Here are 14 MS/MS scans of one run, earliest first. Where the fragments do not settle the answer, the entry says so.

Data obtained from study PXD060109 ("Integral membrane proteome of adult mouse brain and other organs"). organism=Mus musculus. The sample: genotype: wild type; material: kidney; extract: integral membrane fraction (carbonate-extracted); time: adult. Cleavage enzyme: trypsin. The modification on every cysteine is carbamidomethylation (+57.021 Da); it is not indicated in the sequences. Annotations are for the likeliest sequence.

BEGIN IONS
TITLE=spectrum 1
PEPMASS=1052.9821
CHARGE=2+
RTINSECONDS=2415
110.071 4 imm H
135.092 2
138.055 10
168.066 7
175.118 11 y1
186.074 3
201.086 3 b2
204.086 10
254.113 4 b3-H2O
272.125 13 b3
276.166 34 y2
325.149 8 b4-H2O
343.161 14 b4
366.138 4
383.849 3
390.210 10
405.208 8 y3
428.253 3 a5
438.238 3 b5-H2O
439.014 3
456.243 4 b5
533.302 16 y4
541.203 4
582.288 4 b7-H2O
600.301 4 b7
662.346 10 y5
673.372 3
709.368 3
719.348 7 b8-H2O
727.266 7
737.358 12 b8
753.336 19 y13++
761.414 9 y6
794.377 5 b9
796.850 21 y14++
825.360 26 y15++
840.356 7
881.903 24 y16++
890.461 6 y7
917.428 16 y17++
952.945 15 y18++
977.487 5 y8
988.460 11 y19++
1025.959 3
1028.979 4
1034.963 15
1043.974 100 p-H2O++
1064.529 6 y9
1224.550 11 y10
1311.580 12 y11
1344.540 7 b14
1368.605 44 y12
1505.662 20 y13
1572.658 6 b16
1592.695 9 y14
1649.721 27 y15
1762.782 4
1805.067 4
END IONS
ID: EAAALGSHGSCSSEVEKETR [almost certain]
Explained intensity: 84% | Neutral mass: 2103.950 Da | Stretches of unproven order: none

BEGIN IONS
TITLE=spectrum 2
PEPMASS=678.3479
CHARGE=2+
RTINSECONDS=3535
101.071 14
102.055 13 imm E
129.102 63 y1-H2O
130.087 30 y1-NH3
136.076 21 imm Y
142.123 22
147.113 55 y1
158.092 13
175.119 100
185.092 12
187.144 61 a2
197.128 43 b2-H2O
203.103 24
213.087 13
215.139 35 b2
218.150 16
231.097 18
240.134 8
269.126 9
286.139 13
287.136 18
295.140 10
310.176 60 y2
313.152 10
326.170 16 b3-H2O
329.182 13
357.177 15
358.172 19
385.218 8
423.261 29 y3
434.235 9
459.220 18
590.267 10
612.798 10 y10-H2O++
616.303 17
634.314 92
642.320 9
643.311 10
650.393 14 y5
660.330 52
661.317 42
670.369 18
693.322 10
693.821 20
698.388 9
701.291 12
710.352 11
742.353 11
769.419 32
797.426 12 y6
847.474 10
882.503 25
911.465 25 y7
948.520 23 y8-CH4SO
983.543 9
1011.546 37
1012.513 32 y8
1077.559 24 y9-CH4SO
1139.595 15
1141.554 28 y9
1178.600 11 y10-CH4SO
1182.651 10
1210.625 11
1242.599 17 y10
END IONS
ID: ITETNM(ox)NIIYK [almost certain]
Explained intensity: 42% | Neutral mass: 1354.681 Da | Stretches of unproven order: N7-I8

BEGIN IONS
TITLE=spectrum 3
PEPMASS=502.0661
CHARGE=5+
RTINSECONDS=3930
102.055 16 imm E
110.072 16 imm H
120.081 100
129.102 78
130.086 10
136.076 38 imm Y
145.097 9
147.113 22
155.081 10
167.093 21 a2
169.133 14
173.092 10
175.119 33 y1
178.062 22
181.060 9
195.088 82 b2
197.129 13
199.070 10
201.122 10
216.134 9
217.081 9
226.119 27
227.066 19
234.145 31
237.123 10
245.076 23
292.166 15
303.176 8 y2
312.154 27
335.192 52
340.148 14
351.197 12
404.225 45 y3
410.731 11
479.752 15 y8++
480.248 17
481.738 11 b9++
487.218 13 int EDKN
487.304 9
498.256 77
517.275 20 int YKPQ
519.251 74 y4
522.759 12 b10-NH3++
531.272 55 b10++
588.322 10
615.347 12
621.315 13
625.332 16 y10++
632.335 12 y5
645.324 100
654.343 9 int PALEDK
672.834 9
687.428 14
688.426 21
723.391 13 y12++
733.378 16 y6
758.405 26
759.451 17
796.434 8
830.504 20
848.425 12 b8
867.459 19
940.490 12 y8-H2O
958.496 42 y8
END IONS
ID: GHPALEDKNVPVYKPQTLDTQR [almost certain]
Explained intensity: 38% | Neutral mass: 2505.294 Da | Stretches of unproven order: G1-H2, P3-K8, P11-V12, Y13-K14, P15-Q16
Likely also present: EDIFYTSK (2+, m/z 501.74): y1 147.11, y2 234.15, b2 245.08, y3 335.19, y4 498.26, y5 645.32, y6 758.41

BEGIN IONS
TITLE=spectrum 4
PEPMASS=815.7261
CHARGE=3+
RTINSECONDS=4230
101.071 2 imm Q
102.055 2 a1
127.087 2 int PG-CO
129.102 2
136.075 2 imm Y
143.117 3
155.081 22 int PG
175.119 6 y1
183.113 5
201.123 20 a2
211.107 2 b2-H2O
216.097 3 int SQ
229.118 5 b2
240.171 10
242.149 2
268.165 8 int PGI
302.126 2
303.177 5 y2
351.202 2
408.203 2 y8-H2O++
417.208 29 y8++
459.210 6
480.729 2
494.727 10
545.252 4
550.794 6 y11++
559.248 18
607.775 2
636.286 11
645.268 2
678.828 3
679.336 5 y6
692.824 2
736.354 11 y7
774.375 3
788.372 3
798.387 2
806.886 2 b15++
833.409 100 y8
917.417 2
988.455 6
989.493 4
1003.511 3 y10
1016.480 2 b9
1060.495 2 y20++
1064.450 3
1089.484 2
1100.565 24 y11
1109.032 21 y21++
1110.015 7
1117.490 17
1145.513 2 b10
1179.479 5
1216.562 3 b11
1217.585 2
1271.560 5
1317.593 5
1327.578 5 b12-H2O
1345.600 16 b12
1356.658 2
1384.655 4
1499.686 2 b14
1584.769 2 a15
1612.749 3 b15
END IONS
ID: EVPGADRYQEAEPGIPGSTTSQR [almost certain]
Explained intensity: 67% | Neutral mass: 2444.156 Da | Stretches of unproven order: E1-V2, G4-Q9, S18-S21

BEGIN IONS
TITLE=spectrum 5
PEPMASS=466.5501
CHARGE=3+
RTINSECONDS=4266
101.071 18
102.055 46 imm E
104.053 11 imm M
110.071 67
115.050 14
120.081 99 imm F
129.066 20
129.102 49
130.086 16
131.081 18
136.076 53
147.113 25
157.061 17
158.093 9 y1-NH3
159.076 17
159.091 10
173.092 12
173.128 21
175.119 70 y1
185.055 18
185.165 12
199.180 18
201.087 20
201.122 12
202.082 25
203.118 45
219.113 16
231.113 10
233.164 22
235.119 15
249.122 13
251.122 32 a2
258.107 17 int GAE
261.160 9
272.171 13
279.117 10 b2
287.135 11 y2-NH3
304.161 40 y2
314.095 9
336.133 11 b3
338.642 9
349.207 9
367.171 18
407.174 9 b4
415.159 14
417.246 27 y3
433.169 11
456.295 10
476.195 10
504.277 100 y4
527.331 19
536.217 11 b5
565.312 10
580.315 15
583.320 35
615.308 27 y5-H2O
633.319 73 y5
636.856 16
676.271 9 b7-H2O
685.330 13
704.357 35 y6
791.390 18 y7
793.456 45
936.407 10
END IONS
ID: FMGAEASAESIER [almost certain]
Explained intensity: 44% | Neutral mass: 1396.628 Da | Stretches of unproven order: F1-M2

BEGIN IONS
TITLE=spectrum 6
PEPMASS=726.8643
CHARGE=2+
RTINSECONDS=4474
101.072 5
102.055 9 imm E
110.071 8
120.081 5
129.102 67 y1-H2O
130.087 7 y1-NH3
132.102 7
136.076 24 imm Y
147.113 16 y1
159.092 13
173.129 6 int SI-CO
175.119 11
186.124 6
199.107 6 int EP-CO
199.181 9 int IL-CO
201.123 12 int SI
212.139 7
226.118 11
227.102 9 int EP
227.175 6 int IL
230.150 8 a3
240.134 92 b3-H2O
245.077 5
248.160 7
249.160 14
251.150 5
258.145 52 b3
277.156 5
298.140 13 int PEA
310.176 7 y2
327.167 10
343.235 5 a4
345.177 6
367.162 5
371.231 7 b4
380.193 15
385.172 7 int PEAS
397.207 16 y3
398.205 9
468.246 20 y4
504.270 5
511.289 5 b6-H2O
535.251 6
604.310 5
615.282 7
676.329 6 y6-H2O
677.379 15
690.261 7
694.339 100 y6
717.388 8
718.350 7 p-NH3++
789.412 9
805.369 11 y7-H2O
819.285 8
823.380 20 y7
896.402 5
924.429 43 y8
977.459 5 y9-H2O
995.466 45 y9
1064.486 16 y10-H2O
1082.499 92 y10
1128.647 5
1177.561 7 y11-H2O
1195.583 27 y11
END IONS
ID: GSILSATEPEASYK [almost certain]
Explained intensity: 77% | Neutral mass: 1451.714 Da | Stretches of unproven order: G1-I3, P9-E10

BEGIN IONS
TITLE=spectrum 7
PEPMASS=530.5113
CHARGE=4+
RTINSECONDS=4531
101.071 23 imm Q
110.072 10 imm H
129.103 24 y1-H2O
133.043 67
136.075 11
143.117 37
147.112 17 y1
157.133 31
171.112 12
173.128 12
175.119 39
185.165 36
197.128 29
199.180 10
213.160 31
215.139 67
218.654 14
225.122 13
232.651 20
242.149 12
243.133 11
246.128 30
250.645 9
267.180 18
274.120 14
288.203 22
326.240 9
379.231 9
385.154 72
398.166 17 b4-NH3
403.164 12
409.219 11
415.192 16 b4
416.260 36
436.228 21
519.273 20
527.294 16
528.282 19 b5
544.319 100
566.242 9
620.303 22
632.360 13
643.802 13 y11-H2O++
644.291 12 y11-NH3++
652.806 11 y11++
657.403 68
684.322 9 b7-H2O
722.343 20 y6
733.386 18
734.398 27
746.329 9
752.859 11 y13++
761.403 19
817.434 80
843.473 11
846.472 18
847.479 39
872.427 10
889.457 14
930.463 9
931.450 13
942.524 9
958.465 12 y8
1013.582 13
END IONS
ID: KDGNISSIQSMHVGEFNQK [highly likely]
Explained intensity: 15% | Neutral mass: 2118.016 Da | Stretches of unproven order: K1-N4, S7-I8, Q9-M11, H12-V13, G14-Q18

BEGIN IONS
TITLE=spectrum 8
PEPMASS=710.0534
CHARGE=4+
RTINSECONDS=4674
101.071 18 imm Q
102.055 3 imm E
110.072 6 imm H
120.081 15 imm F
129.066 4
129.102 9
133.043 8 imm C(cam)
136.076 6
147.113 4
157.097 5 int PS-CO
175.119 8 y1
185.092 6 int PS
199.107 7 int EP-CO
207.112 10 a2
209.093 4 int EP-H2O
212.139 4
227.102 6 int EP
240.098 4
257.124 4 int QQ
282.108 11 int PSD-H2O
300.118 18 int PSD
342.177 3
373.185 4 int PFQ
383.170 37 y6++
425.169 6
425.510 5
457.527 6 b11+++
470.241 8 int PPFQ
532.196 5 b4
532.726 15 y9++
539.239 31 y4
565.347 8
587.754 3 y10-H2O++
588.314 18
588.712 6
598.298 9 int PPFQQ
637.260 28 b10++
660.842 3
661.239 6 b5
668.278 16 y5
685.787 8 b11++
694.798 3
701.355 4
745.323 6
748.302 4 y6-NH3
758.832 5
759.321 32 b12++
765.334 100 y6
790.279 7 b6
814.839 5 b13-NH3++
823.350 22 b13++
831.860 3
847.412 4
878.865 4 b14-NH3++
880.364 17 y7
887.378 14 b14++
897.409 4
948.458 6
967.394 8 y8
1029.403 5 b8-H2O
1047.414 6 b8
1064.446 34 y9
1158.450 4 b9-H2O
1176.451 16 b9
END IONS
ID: SFCHEEKEEPPFQQPSDPEGCFR [almost certain]
Explained intensity: 83% | Neutral mass: 2836.184 Da | Stretches of unproven order: S1-H4, K7-E8, G20-F22

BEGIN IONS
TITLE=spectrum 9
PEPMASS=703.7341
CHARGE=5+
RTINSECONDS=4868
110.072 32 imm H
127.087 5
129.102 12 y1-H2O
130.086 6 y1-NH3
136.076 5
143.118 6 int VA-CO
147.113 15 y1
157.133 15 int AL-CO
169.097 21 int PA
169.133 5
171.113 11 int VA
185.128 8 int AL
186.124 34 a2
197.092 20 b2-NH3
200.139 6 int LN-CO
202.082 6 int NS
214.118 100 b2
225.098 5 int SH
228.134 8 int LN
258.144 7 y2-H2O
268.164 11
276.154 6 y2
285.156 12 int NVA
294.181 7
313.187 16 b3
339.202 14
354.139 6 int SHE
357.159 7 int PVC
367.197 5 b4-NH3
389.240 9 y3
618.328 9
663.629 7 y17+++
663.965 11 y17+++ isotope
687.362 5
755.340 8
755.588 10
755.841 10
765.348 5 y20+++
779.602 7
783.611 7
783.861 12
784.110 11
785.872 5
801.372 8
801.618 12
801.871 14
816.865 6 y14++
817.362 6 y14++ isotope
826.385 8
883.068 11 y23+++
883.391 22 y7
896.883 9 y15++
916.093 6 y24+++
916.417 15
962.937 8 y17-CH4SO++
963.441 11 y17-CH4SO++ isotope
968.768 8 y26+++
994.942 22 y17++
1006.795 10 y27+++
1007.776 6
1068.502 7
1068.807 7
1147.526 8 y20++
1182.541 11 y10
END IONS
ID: VNVALNSAVSHEPAHPVCPESHGEIMM(ox)TDLEK [about even] or VNVALNSAVSHEPAHPVCPESHGEIM(ox)MTDLEK [about even]
The doubt is over which residue is modified.
Neutral mass: 3513.634 Da

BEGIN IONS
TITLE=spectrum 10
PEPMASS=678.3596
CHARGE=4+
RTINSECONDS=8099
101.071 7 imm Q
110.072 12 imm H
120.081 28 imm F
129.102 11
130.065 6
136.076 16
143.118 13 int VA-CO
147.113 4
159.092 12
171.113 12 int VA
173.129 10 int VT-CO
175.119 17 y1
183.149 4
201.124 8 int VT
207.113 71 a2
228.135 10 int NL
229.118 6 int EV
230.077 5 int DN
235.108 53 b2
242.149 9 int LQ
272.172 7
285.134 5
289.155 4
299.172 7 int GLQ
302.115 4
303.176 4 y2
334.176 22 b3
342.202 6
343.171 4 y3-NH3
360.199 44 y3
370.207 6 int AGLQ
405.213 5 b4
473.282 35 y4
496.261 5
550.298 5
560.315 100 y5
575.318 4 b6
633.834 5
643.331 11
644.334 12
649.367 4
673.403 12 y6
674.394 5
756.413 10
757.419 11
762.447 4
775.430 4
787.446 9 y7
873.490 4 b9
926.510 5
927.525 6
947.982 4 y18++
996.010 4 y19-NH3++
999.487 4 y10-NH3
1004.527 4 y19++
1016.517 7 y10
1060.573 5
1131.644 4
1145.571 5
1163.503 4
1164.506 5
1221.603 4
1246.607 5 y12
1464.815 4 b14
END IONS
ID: SFVAGLQLGLLHEVTEGGDNLSIGQR [almost certain]
Explained intensity: 74% | Neutral mass: 2709.409 Da | Stretches of unproven order: S1-F2, G5-L6, L10-V14, T15-E16, G17-D19

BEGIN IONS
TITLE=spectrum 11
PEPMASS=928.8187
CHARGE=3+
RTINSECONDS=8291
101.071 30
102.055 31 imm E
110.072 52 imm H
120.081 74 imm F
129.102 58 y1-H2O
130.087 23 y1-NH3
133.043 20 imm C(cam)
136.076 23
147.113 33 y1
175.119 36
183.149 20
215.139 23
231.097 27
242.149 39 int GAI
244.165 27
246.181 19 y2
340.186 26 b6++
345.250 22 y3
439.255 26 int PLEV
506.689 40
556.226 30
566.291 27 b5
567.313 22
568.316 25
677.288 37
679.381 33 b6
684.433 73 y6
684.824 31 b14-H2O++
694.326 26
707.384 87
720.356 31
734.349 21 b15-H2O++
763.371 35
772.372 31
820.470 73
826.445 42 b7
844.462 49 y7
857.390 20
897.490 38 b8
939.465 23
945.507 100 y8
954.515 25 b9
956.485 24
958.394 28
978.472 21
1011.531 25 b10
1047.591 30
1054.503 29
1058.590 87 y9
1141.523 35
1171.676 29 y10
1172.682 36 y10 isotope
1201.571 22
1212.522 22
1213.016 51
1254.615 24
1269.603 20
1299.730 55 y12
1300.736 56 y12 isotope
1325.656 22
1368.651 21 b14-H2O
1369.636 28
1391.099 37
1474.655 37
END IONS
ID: DTLVHLFAGGCGGTVGAILTCPLEVVK [almost certain]
Explained intensity: 52% | Neutral mass: 2783.434 Da | Stretches of unproven order: D1-H5, C11-V15, G16-A17, P22-E24

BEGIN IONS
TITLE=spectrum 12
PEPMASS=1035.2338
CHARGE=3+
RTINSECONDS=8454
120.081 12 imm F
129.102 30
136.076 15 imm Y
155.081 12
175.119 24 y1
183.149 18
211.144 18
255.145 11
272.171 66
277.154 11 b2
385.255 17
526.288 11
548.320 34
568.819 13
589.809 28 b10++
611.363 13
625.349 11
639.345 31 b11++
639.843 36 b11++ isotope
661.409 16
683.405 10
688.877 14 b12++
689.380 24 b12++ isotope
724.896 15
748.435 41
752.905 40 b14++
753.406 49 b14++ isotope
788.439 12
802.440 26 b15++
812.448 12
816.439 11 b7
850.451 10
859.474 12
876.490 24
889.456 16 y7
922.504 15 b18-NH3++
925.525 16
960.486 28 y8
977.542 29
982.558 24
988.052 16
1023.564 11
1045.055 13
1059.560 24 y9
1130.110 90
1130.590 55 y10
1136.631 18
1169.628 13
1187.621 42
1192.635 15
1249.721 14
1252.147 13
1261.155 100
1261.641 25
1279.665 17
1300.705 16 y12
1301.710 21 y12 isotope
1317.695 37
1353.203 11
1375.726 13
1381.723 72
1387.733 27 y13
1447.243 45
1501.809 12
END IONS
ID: IYLAAHFPHQVVAGVLSGIAVAETFSHIR [almost certain]
Explained intensity: 33% | Neutral mass: 3102.680 Da | Stretches of unproven order: I1-Y2, L3-F7, P8-Q10, A13-G14, G18-I19, E23-I28

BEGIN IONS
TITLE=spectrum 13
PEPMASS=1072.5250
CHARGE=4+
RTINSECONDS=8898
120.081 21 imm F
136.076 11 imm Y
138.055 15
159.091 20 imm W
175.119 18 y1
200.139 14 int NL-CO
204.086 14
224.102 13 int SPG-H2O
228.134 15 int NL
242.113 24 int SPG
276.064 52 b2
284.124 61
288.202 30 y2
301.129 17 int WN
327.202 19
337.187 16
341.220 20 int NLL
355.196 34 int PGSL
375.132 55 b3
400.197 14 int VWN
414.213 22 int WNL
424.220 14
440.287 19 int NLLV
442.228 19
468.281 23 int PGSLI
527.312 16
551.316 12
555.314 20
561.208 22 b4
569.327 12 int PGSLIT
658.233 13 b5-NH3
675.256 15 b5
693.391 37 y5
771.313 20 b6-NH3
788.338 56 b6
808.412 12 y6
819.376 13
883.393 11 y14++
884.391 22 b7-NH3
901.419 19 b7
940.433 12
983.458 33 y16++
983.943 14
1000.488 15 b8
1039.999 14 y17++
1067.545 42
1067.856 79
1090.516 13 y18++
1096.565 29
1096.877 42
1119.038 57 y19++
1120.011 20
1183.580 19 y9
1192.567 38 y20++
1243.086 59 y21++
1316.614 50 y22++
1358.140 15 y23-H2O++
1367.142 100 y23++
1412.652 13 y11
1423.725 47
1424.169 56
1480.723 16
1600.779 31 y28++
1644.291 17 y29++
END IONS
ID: DCVWNLLVSPGSLITFTFGTLSLESHNDCSKDYLEIR [almost certain]
Explained intensity: 66% | Neutral mass: 4286.071 Da | Stretches of unproven order: D1-C2, P10-I14, S22-L23, E24-H26, N27-D28, C29-K31, Y33-E35

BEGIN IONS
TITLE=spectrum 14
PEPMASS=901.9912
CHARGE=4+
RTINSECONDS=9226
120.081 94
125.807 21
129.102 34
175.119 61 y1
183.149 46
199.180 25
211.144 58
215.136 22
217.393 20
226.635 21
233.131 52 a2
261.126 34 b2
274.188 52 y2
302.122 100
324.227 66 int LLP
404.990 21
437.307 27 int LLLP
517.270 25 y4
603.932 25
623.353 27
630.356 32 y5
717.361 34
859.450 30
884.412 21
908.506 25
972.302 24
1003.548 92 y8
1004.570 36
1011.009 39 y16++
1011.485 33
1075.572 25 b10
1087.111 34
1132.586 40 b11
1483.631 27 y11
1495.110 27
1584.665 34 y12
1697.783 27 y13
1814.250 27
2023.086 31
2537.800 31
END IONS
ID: M(ox)LPVLYTGLAGLLLLPLLLTCCCPYLLQDVR [highly likely]
Explained intensity: 42% | Neutral mass: 3603.936 Da | Stretches of unproven order: M1-L2, P3-A10, P16-L18, P24-L26, Q28-D29